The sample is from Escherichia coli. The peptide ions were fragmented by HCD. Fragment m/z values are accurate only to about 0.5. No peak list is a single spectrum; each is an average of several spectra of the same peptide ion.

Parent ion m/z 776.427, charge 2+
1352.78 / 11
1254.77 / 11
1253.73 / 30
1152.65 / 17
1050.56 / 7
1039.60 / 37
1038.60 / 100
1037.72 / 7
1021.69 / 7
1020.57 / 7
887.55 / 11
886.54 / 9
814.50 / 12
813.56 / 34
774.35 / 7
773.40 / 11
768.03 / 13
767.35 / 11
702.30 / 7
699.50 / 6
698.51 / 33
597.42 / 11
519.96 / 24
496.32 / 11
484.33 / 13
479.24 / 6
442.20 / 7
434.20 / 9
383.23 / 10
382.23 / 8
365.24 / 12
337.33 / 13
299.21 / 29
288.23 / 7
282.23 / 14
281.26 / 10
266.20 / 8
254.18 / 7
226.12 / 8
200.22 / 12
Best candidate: QAVTNPQN(deam)TL(+6)FAIK
Estimated confidence: 0.99
Mods: deamidation on N8 and a heavy SILAC label on L10
Stretches of unproven order: Q1-A2, P6-Q7, L10-K14
Assignments: 1038.60 -> y9; 1039.60 -> y9 M+1; 813.56 -> y7; 698.51 -> y6; 1253.73 -> y11; 299.21 -> b3; 519.96 -> y9^2; 1152.65 -> y10; 282.23 -> b3-NH3; 200.22 -> b2; 814.50 -> y7 M+1; 597.42 -> y5; 1254.77 -> y11 M+1; 1352.78 -> y12; 767.35 -> precursor-H2O^2; 496.32 -> b5-H2O; 383.23 -> b4-NH3; 281.26 -> b3-H2O; 382.23 -> b4-H2O; 1020.57 -> y9-H2O; 699.50 -> y6 M+1